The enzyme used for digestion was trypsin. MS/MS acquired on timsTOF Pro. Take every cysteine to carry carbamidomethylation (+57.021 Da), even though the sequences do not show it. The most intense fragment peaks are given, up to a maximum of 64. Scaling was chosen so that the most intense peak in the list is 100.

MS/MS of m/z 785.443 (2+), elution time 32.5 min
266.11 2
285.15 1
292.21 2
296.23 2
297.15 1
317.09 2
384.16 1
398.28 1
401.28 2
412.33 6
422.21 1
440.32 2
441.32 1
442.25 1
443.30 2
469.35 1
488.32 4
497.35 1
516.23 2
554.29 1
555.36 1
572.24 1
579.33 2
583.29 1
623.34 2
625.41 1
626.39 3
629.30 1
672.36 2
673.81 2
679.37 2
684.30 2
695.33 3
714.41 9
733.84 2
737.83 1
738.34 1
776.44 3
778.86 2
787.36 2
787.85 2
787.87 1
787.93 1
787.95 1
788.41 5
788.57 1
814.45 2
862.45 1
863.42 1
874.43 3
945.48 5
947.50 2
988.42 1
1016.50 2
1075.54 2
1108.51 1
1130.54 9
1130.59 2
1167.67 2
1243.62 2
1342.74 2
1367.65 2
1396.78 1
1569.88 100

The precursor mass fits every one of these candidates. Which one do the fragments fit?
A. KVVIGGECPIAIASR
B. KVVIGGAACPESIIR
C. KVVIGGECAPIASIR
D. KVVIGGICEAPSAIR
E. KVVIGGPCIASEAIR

B. b and y ions matched to peaks: 4 for A, 10 for B, 4 for C, 4 for D and 4 for E.

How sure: 0.99
Peaks accounted for: 401.28 y3 | 412.33 a4 | 440.32 b4 | 488.32 y4 | 497.35 b5 | 625.41 b7 | 714.41 y6 | 776.44 p-H2O++ | 874.43 y7 | 945.48 y8 | 1130.54 y11 | 1342.74 y13 | 1569.88 p